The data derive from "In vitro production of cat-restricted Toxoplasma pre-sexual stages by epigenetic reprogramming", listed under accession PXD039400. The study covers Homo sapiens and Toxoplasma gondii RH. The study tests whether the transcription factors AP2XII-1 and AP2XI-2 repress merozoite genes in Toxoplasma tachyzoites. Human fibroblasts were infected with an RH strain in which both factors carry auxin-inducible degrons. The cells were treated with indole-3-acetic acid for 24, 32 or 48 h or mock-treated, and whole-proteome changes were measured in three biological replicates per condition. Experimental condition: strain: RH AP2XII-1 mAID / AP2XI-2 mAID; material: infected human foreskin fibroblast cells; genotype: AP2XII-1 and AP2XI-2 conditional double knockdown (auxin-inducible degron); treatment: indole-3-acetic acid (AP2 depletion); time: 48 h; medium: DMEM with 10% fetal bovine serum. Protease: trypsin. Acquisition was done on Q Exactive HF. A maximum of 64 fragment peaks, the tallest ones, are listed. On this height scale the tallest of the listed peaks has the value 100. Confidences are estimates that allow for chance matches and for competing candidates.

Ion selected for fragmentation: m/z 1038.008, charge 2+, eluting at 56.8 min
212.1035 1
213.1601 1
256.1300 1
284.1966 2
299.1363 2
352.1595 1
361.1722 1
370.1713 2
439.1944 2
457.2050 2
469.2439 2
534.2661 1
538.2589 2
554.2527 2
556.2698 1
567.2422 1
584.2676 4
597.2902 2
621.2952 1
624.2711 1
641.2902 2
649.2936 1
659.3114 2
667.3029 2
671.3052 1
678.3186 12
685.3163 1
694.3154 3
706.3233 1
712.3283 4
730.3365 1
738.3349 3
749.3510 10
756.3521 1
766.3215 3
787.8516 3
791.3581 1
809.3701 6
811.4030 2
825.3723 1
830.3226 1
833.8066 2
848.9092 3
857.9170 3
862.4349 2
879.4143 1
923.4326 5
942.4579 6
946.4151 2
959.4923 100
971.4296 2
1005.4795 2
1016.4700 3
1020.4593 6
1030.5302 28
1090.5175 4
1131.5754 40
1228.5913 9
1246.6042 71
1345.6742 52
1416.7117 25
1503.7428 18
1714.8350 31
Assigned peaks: {"534.2661": "y(5)", "621.2952": "y(6)", "678.3186": "y(7)", "749.3510": "y(8)", "862.4349": "y(9)", "959.4923": "y(10)", "1030.5302": "y(11)", "1131.5754": "y(12)", "1246.6042": "y(13)", "1345.6742": "y(14)", "1416.7117": "y(15)", "1503.7428": "y(16)", "1714.8350": "y(18)", "857.9170": "y(18) 2+", "361.1722": "b(4)", "730.3365": "b(8)", "942.4579": "y(10)-NH3", "1228.5913": "y(13)-H2O", "848.9092": "y(18)-H2O 2+", "256.1300": "b(3)-H2O", "554.2527": "b(6)-H2O", "641.2902": "b(7)-H2O", "712.3283": "b(8)-H2O", "811.4030": "b(9)-H2O", "212.1035": "internal PN", "299.1363": "internal SPN", "370.1713": "internal PNSA", "469.2439": "internal PNSAV", "584.2676": "internal PNSAVD"}
Candidates:
1. SSVSPNSAVDTAPLAGSSQGSR (confidence 99%)
Mods: none | Molecular formula: C83H139N27O35 | Theoretical neutral mass: 2073.9927 Da | Explained intensity: 85% | Cleavages seen: 13 of 21 | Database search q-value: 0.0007 | Protein: Major facilitator superfamily domain-containing protein (BN1205_011117, V4Z712) | Organism: Toxoplasma gondii | Neutral mass: 2074.001 Da | Stretches of unproven order: S1-S4, P5-N6, S18-R22